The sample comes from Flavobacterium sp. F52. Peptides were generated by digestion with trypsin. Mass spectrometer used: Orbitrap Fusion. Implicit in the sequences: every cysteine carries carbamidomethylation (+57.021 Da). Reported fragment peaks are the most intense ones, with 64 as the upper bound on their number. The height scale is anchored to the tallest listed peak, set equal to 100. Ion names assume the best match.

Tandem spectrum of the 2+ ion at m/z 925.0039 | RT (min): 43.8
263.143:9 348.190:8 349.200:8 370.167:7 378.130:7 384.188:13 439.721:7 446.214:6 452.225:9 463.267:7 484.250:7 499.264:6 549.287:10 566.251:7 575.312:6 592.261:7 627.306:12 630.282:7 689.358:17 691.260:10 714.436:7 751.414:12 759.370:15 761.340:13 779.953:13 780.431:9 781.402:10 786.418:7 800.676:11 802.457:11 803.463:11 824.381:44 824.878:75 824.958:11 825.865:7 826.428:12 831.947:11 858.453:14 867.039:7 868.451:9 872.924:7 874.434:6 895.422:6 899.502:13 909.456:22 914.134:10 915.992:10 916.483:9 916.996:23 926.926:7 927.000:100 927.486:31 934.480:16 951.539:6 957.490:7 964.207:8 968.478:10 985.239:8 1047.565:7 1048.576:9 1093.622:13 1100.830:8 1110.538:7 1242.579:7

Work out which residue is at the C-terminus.
K, that is, lysine.

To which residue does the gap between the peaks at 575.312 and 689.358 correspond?
The separation is 114.046, consistent with asparagine (N) at residue mass 114.043.

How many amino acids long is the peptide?
Peptide length = 17 residues.

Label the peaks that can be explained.
549.287 → y5
934.480 → y9
1047.565 → y10
751.414 → y14++
824.958 → y15++
868.451 → y16++
348.190 → b3
575.312 → b5
689.358 → b6
915.992 → p-H2O++
916.483 → p-NH3++
1048.576 → y10 isotope

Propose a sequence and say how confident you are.
ISFLNNLLGTNISSLDK
ID confidence: 99%

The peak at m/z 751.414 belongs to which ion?
You are looking at y14++ at m/z 751.414, which corresponds to the last 14 residues (LNNLLGTNISSLDK), charge 2+.

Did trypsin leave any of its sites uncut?
Zero.

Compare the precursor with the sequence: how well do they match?
The expected m/z is 925.0069, making the error -3.3 ppm.